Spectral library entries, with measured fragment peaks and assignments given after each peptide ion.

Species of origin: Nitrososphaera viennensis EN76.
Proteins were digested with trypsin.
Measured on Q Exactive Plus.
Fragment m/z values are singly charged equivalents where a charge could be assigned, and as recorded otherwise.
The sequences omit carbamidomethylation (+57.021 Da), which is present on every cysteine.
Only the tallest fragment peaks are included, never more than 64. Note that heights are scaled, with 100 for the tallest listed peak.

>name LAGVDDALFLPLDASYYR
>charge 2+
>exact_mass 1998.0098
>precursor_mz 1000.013
155.037, 1
157.134, 1 [a2]
175.119, 3 [y1]
177.608, 1
183.113, 1
185.129, 4 [b2]
185.721, 2
187.764, 1
195.046, 2
216.533, 1
223.116, 4
242.150, 8 [b3]
300.156, 3 [int DAL]
302.098, 3 [int DDA]
313.222, 7
343.162, 3 [int AGVD]
380.453, 1
415.183, 2 [int DDAL]
431.132, 1
456.244, 2 [b5]
458.184, 3
507.705, 1
553.261, 4 [b6-H2O]
558.297, 1
571.276, 2 [b6]
597.293, 3
614.316, 2 [a7]
642.307, 3 [b7]
656.331, 1
659.314, 13 [y5]
710.382, 1
755.386, 2 [b8]
902.448, 2
984.480, 100 [y8]
984.676, 2
1097.561, 40 [y9]
1223.318, 2
1244.630, 63 [y10]
1357.712, 19 [y11]
1428.751, 6 [y12]
1543.812, 4
1658.811, 18 [y14]
1771.103, 2
Confidence: 99%